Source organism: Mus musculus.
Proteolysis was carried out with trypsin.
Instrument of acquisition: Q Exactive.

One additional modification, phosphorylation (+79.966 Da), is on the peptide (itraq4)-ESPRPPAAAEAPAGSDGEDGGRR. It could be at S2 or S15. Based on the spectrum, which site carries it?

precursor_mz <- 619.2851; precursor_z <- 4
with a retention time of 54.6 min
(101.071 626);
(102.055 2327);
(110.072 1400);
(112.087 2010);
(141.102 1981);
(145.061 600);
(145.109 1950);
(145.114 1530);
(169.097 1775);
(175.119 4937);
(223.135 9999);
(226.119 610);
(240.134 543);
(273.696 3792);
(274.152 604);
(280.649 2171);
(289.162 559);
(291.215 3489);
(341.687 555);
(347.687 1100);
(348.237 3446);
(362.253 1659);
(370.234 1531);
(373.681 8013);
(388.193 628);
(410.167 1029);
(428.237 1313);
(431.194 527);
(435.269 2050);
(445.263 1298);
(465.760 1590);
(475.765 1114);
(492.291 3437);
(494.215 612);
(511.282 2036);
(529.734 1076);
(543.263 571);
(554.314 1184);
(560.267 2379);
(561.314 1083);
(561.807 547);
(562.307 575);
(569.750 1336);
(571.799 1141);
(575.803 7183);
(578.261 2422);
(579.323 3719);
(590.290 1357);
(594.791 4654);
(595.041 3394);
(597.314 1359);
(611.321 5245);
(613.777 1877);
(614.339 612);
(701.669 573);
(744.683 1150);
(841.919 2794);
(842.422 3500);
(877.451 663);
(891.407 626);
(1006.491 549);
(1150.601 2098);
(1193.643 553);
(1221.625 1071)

The site that agrees with b10++ at 575.803, b11++ at 611.321 and b10 at 1150.601 is S15 and not S2. Localized to S15: (itraq4)-ESPRPPAAAEAPAGS(ph)DGEDGGRR.

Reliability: very high
Marked peaks: 102.055 is imm(E), 112.087 is imm(R-NH3), 141.102 is internal-PA-CO, 145.109 is whole tag, 169.097 is internal-PA, 175.119 is y1, 223.135 is y4++, 226.119 is internal-PAG, 240.134 is internal-PAA, 274.152 is b1, 280.649 is y5++, 347.687 is b5-NH3++, 370.234 is y3-H2O, 373.681 is y7++, 428.237 is y4-NH3, 431.194 is y8++, 445.263 is y4, 475.765 is b8++, 494.215 is y10-H3PO4++, 511.282 is b9++, 529.734 is y11-H3PO4++, 543.263 is y5-NH3, 575.803 is b10++, 578.261 is y12-H3PO4++, 594.791 is precursor-H3PO4++++, 595.041 is precursor-H3PO4++++ iso1, 597.314 is b4-NH3, 611.321 is b11++, 613.777 is y13-H3PO4++, 614.339 is b4, 1150.601 is b10, 1193.643 is a11, 1221.625 is b11